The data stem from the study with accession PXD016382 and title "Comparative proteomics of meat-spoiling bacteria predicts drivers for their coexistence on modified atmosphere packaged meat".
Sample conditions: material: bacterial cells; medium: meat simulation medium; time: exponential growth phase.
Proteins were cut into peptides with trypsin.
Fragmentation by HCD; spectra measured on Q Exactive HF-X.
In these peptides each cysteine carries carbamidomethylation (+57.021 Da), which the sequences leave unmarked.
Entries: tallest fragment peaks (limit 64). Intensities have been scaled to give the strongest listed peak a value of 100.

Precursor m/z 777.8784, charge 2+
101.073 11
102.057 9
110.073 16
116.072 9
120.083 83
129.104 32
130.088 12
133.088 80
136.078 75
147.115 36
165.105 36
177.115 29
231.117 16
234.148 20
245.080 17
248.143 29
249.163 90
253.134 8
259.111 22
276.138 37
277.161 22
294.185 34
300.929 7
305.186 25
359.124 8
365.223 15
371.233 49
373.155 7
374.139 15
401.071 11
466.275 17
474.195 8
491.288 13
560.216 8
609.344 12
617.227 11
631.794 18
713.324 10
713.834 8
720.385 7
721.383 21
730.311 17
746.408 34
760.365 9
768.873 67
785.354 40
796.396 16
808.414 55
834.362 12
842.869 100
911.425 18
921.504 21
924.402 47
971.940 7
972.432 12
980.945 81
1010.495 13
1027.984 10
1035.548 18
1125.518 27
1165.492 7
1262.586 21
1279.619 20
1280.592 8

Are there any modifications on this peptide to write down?
Nope.

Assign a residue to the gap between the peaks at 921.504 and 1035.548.
Gap: 114.044 | Match: asparagine (N) | Residue mass: 114.043

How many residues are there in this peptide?
14 residues in total.

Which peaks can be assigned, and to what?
{"147.12": "y1", "234.15": "y2", "305.19": "y3", "491.29": "y5", "721.38": "y7", "808.41": "y8", "921.50": "y9", "1035.55": "y10", "1279.62": "y12", "276.14": "b2", "129.10": "y1-H2O", "130.09": "y1-NH3", "1262.59": "y12-NH3", "631.79": "y12-NH3++", "259.11": "b2-NH3", "373.16": "b3-H2O", "374.14": "b3-NH3", "617.23": "b5-NH3", "730.31": "b6-NH3", "101.07": "a1", "248.14": "a2", "768.87": "parent-H2O++", "359.12": "internal-DEN", "102.06": "E immonium", "120.08": "F immonium"}

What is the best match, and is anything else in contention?
1. QFDENLSTESVASK (0.99)